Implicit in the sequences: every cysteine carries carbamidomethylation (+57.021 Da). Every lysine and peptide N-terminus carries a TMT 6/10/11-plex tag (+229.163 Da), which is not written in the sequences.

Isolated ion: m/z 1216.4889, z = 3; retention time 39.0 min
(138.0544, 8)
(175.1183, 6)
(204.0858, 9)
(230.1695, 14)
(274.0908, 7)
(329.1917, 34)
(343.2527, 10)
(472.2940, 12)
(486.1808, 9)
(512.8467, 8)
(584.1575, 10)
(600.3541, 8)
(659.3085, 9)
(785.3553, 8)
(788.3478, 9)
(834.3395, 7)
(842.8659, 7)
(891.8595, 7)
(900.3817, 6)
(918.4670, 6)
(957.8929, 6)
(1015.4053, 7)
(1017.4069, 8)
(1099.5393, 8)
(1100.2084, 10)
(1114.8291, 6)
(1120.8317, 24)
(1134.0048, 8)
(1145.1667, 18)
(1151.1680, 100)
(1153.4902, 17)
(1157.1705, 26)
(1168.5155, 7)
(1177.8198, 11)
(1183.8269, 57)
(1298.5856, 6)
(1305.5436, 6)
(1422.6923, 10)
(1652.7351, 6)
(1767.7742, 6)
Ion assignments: 175.1183 = y1 +R, 329.1917 = y3 +GP, 659.3085 = y6 +NSE, 788.3478 = y7 +E, 343.2527 = b1 +L, 472.2940 = b2 +E, 600.3541 = b3 +Q, 918.4670 = b7, 1422.6923 = b11, 1652.7351 = b13 +DD, 1767.7742 = b14 +D, 1134.0048 = b18++, 1017.4069 = y9-H3PO4, 834.3395 = y14-H3PO4++, 891.8595 = y15-H3PO4++, 1168.5155 = b19-H3PO4++, 1183.8269 = parent-H3PO4+++, 230.1695 = cleaved tag
What it could be:
1. LEQGSSSFLEDDDDDEVRS[Phospho]VCS[Phospho]ENSEGPR (firm)
PTMs: phosphorylation on S19 and phosphorylation on S22 | Elemental formula: C137[13C]4H222N39[15N]O67P2S | Source protein: U3 small nucleolar RNA-associated protein 18 homolog (utp18, Q08C85) | Residues: 56-84 | Observed mass: 3646.445 Da

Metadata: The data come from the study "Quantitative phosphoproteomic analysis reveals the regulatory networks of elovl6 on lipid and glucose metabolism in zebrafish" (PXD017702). The specimen is from Danio rerio. Conditions of this sample: material: liver; extract: IMAC phosphopeptide enrichment; tmt mix: wild type and elovl6 knockout livers. Peptides were generated by digestion with trypsin. Fragment spectra were generated by HCD and measured on Q Exactive Plus.